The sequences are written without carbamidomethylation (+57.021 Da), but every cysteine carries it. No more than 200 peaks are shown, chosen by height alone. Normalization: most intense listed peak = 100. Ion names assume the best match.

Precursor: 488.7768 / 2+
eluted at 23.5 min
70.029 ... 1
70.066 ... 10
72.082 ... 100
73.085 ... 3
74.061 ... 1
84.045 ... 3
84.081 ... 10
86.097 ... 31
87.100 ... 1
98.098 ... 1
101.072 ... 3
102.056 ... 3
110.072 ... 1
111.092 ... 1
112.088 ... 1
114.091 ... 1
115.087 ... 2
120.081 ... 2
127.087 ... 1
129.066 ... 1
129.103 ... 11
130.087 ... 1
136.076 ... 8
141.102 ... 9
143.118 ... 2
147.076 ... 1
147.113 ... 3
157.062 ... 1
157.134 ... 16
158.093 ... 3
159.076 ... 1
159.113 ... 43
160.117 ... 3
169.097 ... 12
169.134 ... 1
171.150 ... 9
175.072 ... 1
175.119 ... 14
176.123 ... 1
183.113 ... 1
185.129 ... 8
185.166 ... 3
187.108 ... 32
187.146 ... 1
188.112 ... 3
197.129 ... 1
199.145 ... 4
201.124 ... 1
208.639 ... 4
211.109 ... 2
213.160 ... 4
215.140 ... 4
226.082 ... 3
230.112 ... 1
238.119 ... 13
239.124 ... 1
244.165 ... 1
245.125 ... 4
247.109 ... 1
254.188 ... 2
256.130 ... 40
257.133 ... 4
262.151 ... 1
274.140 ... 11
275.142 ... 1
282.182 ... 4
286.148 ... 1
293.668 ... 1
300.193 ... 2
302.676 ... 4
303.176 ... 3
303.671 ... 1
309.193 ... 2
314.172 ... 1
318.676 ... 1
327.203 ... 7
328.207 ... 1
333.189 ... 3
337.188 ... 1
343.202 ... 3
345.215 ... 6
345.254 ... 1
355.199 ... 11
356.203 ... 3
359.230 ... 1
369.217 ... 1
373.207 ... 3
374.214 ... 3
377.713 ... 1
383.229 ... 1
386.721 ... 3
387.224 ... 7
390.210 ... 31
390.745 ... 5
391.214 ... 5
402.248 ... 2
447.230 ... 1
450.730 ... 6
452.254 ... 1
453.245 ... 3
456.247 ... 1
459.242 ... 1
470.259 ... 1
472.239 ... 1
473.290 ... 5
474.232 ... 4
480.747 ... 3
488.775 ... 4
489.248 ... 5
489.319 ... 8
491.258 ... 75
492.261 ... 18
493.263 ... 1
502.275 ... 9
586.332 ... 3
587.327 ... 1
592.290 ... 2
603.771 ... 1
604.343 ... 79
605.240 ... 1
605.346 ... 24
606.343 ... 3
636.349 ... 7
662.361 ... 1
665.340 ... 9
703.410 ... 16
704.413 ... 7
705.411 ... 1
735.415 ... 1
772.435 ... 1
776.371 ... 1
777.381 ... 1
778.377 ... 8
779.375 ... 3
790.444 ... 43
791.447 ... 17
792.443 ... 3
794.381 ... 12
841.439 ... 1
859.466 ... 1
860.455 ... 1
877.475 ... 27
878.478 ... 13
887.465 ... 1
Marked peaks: {"175.119": "y1 +R", "262.151": "y2 +S", "333.189": "y3 +A", "390.210": "y4 +G", "491.258": "y5 +T", "604.343": "y6 +I", "302.676": "y6^2+", "703.410": "y7 +V", "790.444": "y8 +S", "877.475": "y9 +S", "187.108": "b2 +VS", "274.140": "b3 +S", "373.207": "b4 +V", "158.093": "y1-NH3", "245.125": "y2-NH3", "474.232": "y5-NH3", "586.332": "y6-H2O", "293.668": "y6-H2O^2+", "343.202": "y7-H2O^2+", "772.435": "y8-H2O", "386.721": "y8-H2O^2+", "859.466": "y9-H2O", "860.455": "y9-NH3", "169.097": "b2-H2O", "256.130": "b3-H2O", "355.199": "b4-H2O", "159.113": "a2", "345.215": "a4", "488.775": "parent^2+", "101.072": "internal GA-CO", "129.066": "internal GA", "147.076": "internal SS-CO", "157.062": "internal SS-H2O", "159.076": "internal TG", "175.072": "internal SS", "185.166": "internal VI-CO", "187.146": "internal IT-CO", "197.129": "internal IT-H2O", "213.160": "internal VI", "215.140": "internal IT", "230.112": "internal TGA", "282.182": "internal SVI-H2O", "300.193": "internal SVI", "387.224": "internal SSVI", "72.082": "immonium V", "74.061": "immonium T", "86.097": "immonium L/I", "112.088": "immonium R-NH3", "73.085": "immonium V isotope", "87.100": "immonium L/I isotope", "160.117": "a2 isotope", "176.123": "y1 isotope", "188.112": "b2 isotope", "257.133": "b3-H2O isotope", "275.142": "b3 isotope", "356.203": "b4-H2O isotope", "391.214": "y4 isotope", "492.261": "y5 isotope", "493.263": "y5 2nd isotope", "605.346": "y6 isotope", "704.413": "y7 isotope", "705.411": "y7 2nd isotope", "791.447": "y8 isotope", "792.443": "y8 2nd isotope", "878.478": "y9 isotope"}
Matches: {"VSSVITGASR": "confident, 99%"}
Precursor mass error: +4.2 ppm
Intensity explained: 73%
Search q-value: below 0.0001
Probable co-eluting peptide: AIEYGAAGAR, charge 2, m/z 489.75; its peaks: b2 185.129, y3 303.176, b3 314.172, y4 374.214, y6 502.275, y7 665.340, y8 794.381

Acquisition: The biological material was derived from Burkholderia sp. H5.7(2011). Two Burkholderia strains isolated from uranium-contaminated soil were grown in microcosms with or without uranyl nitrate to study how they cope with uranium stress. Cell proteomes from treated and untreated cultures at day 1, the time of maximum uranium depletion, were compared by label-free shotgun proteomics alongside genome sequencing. Sample details: strain: SRS-46; genome: SAMN08567954; material: cells; treatment: untreated (no uranium); dose: 0 µM uranium; time: 1 day; medium: 4 M medium with 0.04% yeast extract. Protease used: trypsin. Source instrument: Q Exactive.